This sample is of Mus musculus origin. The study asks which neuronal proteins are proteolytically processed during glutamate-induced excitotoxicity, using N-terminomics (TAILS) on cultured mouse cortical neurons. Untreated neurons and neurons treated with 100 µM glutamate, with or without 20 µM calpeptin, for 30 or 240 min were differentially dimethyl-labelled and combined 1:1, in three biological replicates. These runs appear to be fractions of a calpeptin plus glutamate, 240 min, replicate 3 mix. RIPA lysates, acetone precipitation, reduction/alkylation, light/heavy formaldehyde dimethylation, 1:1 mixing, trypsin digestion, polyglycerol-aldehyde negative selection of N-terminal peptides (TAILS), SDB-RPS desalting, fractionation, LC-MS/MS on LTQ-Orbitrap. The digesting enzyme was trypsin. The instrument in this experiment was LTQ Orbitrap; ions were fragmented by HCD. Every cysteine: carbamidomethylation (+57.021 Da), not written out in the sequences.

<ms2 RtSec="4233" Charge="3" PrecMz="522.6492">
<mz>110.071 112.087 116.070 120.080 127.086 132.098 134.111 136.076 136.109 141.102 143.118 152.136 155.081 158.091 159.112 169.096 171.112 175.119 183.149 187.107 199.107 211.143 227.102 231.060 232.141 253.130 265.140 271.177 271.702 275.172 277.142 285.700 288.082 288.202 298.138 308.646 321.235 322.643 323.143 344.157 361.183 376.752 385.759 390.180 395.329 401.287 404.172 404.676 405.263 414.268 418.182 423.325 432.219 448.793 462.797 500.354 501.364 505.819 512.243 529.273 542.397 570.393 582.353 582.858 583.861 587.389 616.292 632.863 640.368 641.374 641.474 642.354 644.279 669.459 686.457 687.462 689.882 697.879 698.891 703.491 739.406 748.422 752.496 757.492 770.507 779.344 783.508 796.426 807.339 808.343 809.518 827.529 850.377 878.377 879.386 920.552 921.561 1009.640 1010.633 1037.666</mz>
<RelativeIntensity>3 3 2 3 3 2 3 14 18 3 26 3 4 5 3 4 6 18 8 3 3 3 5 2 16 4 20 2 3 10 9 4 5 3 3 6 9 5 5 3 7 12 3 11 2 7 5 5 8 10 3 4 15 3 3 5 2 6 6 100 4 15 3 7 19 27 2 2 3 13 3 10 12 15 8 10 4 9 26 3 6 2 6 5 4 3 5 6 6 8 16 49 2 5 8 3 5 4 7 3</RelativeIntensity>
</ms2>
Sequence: [+32.0564]-MK[+32.0564]VFVTGPLPAEGR
Match probability: 90%
Other possibilities: n/a
Modified residues: a deuterated dimethyl label on the N-terminus and a deuterated dimethyl label on K2 | Chemical formula: C72H112[2H]8N18O18S | Calculated mass: 1564.9251 Da | Precursor mass error: +0.4 ppm | Share of listed intensity explained: 51% | Backbone bonds with an ion: 11 of 13 | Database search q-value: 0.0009 | Protein match: Glyoxylate reductase/hydroxypyruvate reductase (Grhpr, Q91Z53) | Protein positions: 7-20 | Taxon: Mus musculus
Peak assignments: {"y1": 175.119, "y2": 232.141, "y3": 361.183, "y4": 432.219, "y5": 529.273, "y5++": 265.140, "y6": 642.354, "y7": 739.406, "y8": 796.426, "b3": 423.325, "b4": 570.393, "b4++": 285.700, "b5": 669.459, "b6": 770.507, "b6++": 385.759, "b7": 827.529, "b7++": 414.268, "b8++": 462.797, "b9": 1037.666, "y1-NH3": 158.091, "y3-NH3": 344.157, "y5-NH3": 512.243, "b6-H2O": 752.496, "b6-H2O++": 376.752, "b7-H2O": 809.518, "b7-H2O++": 405.263, "a1": 136.109, "a3": 395.329, "a4": 542.397, "internal GP-CO": 127.086, "internal PA-CO": 141.102, "internal GP": 155.081, "internal PA": 169.096, "internal PL-CO": 183.149, "internal PL": 211.143, "internal PAE": 298.138, "Imm-R-NH3": 112.087, "Imm-F": 120.080}